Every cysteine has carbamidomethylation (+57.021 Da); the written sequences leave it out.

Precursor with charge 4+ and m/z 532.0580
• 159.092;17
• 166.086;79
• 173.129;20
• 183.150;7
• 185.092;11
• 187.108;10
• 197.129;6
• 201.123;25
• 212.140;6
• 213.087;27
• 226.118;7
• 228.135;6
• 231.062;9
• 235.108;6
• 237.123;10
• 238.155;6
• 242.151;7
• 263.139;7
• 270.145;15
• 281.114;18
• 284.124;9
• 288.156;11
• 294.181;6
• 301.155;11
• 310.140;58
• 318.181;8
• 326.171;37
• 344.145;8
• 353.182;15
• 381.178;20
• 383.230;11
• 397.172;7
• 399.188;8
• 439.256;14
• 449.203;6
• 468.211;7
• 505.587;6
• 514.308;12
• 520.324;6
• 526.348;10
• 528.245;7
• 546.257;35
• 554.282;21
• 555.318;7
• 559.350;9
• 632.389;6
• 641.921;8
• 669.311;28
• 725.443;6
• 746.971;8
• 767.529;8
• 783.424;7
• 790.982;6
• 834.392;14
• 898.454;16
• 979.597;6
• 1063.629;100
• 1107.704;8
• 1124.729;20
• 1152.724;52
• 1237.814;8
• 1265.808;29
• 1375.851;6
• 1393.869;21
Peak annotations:
y1	166.086
y2	237.123
y4	449.203
y5	546.257
b5	526.348
b7	767.529
b10²⁺	520.324
b11	1152.724
b12	1265.808
b13	1393.869
b14²⁺	746.971
y5-H2O	528.245
b13-H2O	1375.851
a11	1124.729
a12	1237.814
int. GAI	242.151
int. PDA	284.124
int. PPD	310.140
int. PPDA	381.178
int. SPPD	397.172
Best candidate: RKGAIKLNASLIQVSPPDAF
How sure: very high, 99%
Other possibilities: none found
Modifications: none
Formula: C96H161N27O27
Calculated mass: 2124.2055 Da
Explained intensity: 40%
Bond coverage: 11 of 19
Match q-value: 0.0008
Protein match: Acetyl-CoA hydrolase (acer-1, Q18599)
Protein positions: 141-160
Observed mass: 2124.203 Da

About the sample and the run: Sample source (organism): Caenorhabditis elegans. Conditions of this sample: strain: syp-4::ha(ie29); gfp::cosa-1(meIs8); genotype: HA-tagged SYP-4, GFP-tagged COSA-1; material: meiotic nuclei from germline; time: young adult (48 hours after L1); medium: peptone-enriched nematode growth medium with E. coli OP50; treatment: bait: anti-HA antibody (SYP-4::HA); extract: anti-HA immunoprecipitation, in-gel digestion. The protein sample was treated with chymotrypsin for digestion.